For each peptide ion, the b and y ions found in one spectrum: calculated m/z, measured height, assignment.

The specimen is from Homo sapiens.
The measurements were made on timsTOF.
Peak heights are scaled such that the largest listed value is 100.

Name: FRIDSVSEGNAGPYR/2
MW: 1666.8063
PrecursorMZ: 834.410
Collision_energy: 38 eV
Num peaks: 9
532.288 50 b4
563.294 100 y5
734.358 41 y7
934.463 28 b8
1049.501 65 y10
1105.527 93 b10
1136.533 65 y11
1233.586 40 b12
1251.560 49 y12

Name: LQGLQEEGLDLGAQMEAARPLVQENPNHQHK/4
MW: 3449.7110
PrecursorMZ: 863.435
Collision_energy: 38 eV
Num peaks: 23
242.150 54 b2
299.171 100 b3
412.255 63 b4
437.718 27 y7(2+)
540.314 40 b5
549.289 39 y4
663.332 72 y5
669.357 48 b6
720.871 37 y12(2+)
760.385 59 y6
798.399 26 b7
798.921 89 y13(2+)
855.421 21 b8
869.958 30 y15(2+)
874.428 62 y7
968.505 20 b9
1000.000 30 y17(2+)
1064.029 36 y18(2+)
1083.532 58 b10
1099.548 41 y19(2+)
1128.059 48 y20(2+)
1327.167 58 y24(2+)
1452.733 31 b14

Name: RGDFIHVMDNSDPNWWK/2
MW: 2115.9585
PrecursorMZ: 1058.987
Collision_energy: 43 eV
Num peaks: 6
589.309 64 b5
726.368 68 b6
730.367 100 y5
825.437 48 b7
1071.504 57 b9
1387.606 60 b12

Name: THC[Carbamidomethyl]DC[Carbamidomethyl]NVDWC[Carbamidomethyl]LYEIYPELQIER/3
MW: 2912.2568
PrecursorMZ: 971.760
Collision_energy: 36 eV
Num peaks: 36
304.162 38 y2
417.246 41 y3
442.745 46 y7(2+)
524.277 86 y8(2+)
545.304 19 y4
580.819 27 y9(2+)
594.714 24 b9(2+)
645.340 13 y10(2+)
658.388 19 y5
674.202 9 b5
674.729 28 b10(2+)
726.872 36 y11(2+)
731.271 41 b11(2+)
783.414 30 y12(2+)
787.431 20 y6
788.245 16 b6
812.802 23 b12(2+)
877.324 43 b13(2+)
884.484 100 y7
887.313 14 b7
933.866 38 b14(2+)
956.469 23 y14(2+)
1002.340 14 b8
1015.398 38 b15(2+)
1047.547 86 y8
1160.631 20 y9
1184.987 17 b18(2+)
1188.420 11 b9
1200.554 13 y18(2+)
1289.674 27 y10
1305.559 17 b20(2+)
1348.450 12 b10
1452.737 16 y11
1461.534 13 b11
1565.821 16 y12
1624.598 15 b12

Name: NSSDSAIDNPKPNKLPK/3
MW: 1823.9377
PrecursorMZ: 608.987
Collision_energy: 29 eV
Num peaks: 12
412.771 68 y7(2+)
518.319 31 y9(2+)
562.210 21 b6
575.833 68 y10(2+)
632.375 41 y11(2+)
667.893 100 y12(2+)
696.440 24 y6
711.409 27 y13(2+)
768.923 35 y14(2+)
812.439 81 y15(2+)
855.955 69 y16(2+)
1035.631 35 y9

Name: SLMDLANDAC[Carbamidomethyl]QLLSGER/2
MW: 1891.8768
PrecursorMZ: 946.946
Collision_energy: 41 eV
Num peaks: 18
332.164 24 b3
361.183 37 y3
447.191 53 b4
448.215 54 y4
560.275 33 b5
561.299 100 y5
631.312 59 b6
674.383 34 y6
745.355 64 b7
802.442 68 y7
962.472 23 y8
1033.510 21 y9
1091.450 47 b10
1148.536 34 y10
1262.579 16 y11
1332.592 27 b12
1333.616 26 y12
1561.728 26 y14